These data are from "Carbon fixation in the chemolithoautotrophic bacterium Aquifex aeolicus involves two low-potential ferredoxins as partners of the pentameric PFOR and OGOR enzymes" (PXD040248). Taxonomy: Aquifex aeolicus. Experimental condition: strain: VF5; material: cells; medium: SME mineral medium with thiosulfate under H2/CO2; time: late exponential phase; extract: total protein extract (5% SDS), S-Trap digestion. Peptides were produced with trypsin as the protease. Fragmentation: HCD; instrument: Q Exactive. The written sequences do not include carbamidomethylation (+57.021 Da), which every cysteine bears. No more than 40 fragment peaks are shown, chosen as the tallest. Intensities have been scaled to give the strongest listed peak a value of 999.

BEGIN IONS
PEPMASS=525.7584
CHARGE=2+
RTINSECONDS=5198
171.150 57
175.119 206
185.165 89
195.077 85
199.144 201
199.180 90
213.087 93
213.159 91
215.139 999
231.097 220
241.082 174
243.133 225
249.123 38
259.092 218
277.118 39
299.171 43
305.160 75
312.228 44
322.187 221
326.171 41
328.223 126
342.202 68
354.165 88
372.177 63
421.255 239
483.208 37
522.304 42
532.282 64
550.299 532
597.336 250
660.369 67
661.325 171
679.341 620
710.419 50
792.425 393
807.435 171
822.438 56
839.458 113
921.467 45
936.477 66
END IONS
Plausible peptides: {"EELEEVFR": "99%"}
PTMs: none
Error: -0.7 ppm
Share of listed intensity explained: 70%
Cleavages seen: 7 of 7
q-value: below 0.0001
Organism: Aquifex aeolicus
Measured neutral mass: 1049.502 Da
Stretches of unproven order: none
Peak assignments: 215.139 (EL-CO internal), 679.341 (y5), 550.299 (y4), 792.425 (y6), 421.255 (y3), 243.133 (EL internal), 322.187 (y2), 231.097 (a2), 259.092 (b2), 175.119 (y1), 241.082 (b2-H2O), 661.325 (y5-H2O), 354.165 (b3-H2O), 305.160 (y2-NH3), 372.177 (b3), 921.467 (y7), 483.208 (b4-H2O)
Further peaks fit a co-eluting peptide: VLEIPPVER (2+), giving 213.159 (b2), 342.202 (b3), 597.336 (y5), 710.419 (y6), 839.458 (y7)